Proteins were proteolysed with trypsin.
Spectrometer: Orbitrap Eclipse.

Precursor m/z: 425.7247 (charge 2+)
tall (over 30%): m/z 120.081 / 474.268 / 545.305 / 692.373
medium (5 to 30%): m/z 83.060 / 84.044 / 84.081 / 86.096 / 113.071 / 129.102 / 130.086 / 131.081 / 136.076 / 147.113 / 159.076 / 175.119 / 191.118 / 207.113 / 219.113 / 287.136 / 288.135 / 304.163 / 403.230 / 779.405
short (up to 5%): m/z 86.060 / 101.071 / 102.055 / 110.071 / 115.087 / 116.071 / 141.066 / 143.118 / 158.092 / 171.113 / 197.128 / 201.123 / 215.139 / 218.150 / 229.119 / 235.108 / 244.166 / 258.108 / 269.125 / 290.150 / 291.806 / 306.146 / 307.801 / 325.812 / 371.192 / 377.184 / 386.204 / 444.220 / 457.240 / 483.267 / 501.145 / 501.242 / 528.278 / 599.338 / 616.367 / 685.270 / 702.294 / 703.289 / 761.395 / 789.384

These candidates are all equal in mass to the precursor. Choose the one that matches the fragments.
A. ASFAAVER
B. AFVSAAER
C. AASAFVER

The answer is ASFAAVER, option A. How many b and y ions match? 10 for A, 4 for B and 4 for C.

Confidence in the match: confident
Fragment matches: 120.081 immonium F; 545.305 y5; 474.268 y4; 692.373 y6; 207.113 int SF-CO; 175.119 y1; 403.230 y3; 191.118 int FA-CO; 288.135 b3-H2O; 131.081 a2; 779.405 y7; 219.113 int FA; 84.044 immonium E-H2O; 159.076 b2; 287.136 y2-NH3; 304.163 y2; 290.150 int FAA; 235.108 int SF; 158.092 y1-NH3; 386.204 y3-NH3; 306.146 b3; 371.192 int AAVE; 102.055 immonium E; 229.119 int VE; 143.118 int AV-CO; 457.240 y4-NH3; 761.395 y7-H2O; 201.123 int VE-CO; 528.278 y5-NH3; 141.066 b2-H2O; 377.184 b4; 171.113 int AV